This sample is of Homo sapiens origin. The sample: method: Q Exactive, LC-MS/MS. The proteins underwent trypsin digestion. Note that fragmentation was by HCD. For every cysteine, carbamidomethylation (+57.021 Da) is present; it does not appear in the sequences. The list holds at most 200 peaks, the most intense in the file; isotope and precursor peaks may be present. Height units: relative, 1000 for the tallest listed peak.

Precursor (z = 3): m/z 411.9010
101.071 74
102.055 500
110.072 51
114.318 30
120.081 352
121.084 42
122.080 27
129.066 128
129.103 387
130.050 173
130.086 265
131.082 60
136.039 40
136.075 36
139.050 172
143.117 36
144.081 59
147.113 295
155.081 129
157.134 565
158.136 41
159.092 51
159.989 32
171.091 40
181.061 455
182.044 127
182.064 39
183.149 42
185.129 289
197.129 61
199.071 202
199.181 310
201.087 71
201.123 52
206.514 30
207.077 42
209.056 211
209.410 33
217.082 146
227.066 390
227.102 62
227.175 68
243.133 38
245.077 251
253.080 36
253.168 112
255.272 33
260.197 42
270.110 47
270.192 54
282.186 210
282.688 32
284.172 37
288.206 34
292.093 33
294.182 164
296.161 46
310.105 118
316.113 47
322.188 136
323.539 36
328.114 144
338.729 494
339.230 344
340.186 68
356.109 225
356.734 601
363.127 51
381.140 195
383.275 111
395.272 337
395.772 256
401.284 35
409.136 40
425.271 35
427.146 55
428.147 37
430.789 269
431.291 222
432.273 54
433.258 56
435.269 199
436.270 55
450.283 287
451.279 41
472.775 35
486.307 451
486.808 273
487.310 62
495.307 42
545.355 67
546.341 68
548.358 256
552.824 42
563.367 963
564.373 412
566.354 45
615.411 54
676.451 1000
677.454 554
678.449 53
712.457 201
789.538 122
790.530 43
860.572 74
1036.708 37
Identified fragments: 102.055 = a1, 120.081 = imm F, 121.084 = imm F iso1, 129.103 = y1-H2O, 130.086 = y1-NH3, 147.113 = y1, 157.134 = internal AL-CO, 158.136 = internal AL-CO iso1, 185.129 = internal AL, 199.181 = internal LL-CO, 201.087 = internal EA, 217.082 = a2, 227.066 = b2-H2O, 227.175 = internal LL, 245.077 = b2, 270.192 = internal LR, 282.186 = y4++, 282.688 = y4++ iso1, 294.182 = y2, 316.113 = internal N(deam)EA, 338.729 = y5++, 339.230 = y5++ iso1, 356.109 = b3-H2O, 383.275 = internal LLR, 395.272 = y6++, 395.772 = y6++ iso1, 427.146 = b4-H2O, 430.789 = y7++, 431.291 = y7++ iso1, 432.273 = y3-H2O, 433.258 = y3-NH3, 450.283 = y3, 486.307 = y8-H2O++, 486.808 = y8-H2O++ iso1, 487.310 = y8-H2O++ iso2, 495.307 = y8++, 545.355 = y4-H2O, 546.341 = y4-NH3, 552.824 = y9++, 563.367 = y4, 564.373 = y4 iso1, 676.451 = y5, 677.454 = y5 iso1, 789.538 = y6, 860.572 = y7
Peptide matches:
* EN(deam)EALLLRFK [0.99]
Elemental formula: C56H92N14O17; Calculated monoisotopic mass: 1232.6765 Da; Precursor mass error: +3.8 ppm; Intensity explained: 67%; Backbone bonds with an ion: 9 of 9; Protein's organism: Homo sapiens; Residues whose order the peaks leave open: none